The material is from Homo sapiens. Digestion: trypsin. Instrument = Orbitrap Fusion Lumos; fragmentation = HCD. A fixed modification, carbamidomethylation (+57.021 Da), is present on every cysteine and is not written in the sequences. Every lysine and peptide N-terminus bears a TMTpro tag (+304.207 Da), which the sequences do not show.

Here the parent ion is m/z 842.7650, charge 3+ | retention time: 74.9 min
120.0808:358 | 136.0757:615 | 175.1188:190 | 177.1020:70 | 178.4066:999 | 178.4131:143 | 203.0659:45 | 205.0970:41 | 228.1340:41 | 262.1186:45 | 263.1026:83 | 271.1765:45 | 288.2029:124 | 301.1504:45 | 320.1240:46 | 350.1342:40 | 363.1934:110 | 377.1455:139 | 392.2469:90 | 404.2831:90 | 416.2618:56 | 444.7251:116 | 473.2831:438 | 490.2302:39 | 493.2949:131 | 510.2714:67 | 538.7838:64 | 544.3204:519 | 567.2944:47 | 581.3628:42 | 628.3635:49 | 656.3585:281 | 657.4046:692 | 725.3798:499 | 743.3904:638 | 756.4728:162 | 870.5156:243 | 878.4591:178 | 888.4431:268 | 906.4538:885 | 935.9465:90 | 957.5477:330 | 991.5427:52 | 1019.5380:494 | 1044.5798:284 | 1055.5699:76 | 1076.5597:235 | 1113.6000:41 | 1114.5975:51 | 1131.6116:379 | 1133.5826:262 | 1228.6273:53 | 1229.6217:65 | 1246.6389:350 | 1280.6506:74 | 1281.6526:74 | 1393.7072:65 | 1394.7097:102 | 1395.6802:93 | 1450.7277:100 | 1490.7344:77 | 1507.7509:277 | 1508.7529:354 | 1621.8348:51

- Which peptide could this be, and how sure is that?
  #1 STYSYLGGFDSSSNVLAGQLR (confidence 99%)

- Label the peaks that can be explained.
  immonium F = 120.0808, immonium Y = 136.0757, y1 = 175.1188, int. GF-CO = 177.1020, int. DS = 203.0659, int. GF = 205.0970, int. LGG = 228.1340, int. GGF = 262.1186, int. FD = 263.1026, y2-NH3 = 271.1765, y2 = 288.2029, int. SNV = 301.1504, int. GFD = 320.1240, int. FDS = 350.1342, int. GGFD = 377.1455, b1 = 392.2469, y3 = 416.2618, y4 = 473.2831, b2 = 493.2949, y5 = 544.3204, a3 = 628.3635, b3 = 656.3585, y6 = 657.4046, b4-H2O = 725.3798, b4 = 743.3904, y7 = 756.4728, y8 = 870.5156, a5 = 878.4591, b5-H2O = 888.4431, b5 = 906.4538, y9 = 957.5477, a6 = 991.5427, b6 = 1019.5380, y10 = 1044.5798, b7 = 1076.5597, y11-H2O = 1113.6000, y11-H2O iso1 = 1114.5975, y11 = 1131.6116, b8 = 1133.5826, y12-H2O = 1228.6273, y12-NH3 = 1229.6217, y12 = 1246.6389, b9 = 1280.6506, b9 iso1 = 1281.6526, y13 = 1393.7072, y13 iso1 = 1394.7097, b10 = 1395.6802, y14 = 1450.7277, y15-NH3 = 1490.7344, y15 = 1507.7509, y15 iso1 = 1508.7529

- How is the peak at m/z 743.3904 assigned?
  m/z 743.3904 is labelled b4, which refers to the first 4 residues (STYS), charge 1+.